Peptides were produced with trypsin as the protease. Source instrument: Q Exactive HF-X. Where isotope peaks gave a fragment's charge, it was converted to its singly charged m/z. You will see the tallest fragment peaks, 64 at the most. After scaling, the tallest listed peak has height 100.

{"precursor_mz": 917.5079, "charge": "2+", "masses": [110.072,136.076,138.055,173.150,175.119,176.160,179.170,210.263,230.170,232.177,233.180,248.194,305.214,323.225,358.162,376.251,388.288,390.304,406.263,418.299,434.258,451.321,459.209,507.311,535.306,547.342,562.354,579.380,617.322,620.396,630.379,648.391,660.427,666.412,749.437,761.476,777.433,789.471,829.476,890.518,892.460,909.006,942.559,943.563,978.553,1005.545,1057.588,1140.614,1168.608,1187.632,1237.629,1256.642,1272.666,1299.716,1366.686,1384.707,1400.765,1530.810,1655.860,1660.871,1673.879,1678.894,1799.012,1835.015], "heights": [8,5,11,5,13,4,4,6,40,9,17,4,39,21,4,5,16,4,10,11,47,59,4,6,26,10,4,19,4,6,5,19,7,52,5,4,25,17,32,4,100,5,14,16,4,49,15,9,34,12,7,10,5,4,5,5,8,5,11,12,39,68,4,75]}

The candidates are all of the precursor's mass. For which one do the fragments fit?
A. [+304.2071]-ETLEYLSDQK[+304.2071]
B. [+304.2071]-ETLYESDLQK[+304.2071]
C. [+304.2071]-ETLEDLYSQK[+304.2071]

C, which is [+304.2071]-ETLEDLYSQK[+304.2071]. In terms of matched b and y ions, the counts are 10 for A, 7 for B and 15 for C.

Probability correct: 99%
Peak annotations: y1 451.321 | y2 579.380 | y3 666.412 | y4 829.476 | y5 942.559 | y6 1057.588 | y8 1299.716 | y9 1400.765 | b1 434.258 | b2 535.306 | b3 648.391 | b4 777.433 | b5 892.460 | b6 1005.545 | b7 1168.608 | y2-NH3 562.354 | b3-H2O 630.379 | b8-H2O 1237.629 | a1 406.263 | a2 507.311 | a3 620.396 | a4 749.437 | a7 1140.614 | p-NH3++ 909.006 | int LED 358.162 | int TLED 459.209 | imm. Y 136.076 | whole tag 305.214 | y5 isotope 943.563